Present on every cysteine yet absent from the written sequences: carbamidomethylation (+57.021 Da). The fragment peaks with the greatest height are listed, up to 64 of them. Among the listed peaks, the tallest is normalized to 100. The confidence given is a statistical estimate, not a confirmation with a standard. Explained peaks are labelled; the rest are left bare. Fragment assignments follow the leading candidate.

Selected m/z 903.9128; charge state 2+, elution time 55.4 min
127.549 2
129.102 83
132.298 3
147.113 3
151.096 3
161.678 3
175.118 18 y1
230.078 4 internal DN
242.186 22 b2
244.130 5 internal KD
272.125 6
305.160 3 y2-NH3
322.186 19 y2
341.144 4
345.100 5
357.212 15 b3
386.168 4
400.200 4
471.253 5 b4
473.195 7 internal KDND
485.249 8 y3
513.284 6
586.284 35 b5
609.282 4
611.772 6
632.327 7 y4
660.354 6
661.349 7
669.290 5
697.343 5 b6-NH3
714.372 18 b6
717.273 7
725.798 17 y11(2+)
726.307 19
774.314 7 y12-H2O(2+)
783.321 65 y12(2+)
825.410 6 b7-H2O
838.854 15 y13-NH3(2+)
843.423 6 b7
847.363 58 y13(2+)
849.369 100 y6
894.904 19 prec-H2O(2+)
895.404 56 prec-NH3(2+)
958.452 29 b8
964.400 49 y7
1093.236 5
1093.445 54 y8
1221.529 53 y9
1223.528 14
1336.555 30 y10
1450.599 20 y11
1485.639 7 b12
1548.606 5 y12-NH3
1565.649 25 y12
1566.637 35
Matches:
* IKDNDKEDGCFYFR: confident
Mods: only the fixed ones; Chemical formula: C79H115N21O26S; Calculated monoisotopic mass: 1805.8043 Da; Mass error: +3.7 ppm; Share of listed intensity explained: 77%; Precursor neutral mass: 1805.811 Da; Order taken from the database: G9-C10

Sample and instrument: The biological source of the sample is Homo sapiens. The sample: material: peripheral blood mononuclear cell nuclear extract; treatment: none (nuclear proteome); extract: nuclear extract, FASP digest; method: label-free, SAX fractionation; fraction: SAX pH 5. Proteins were cut into peptides with trypsin. Fragmentation technique: HCD.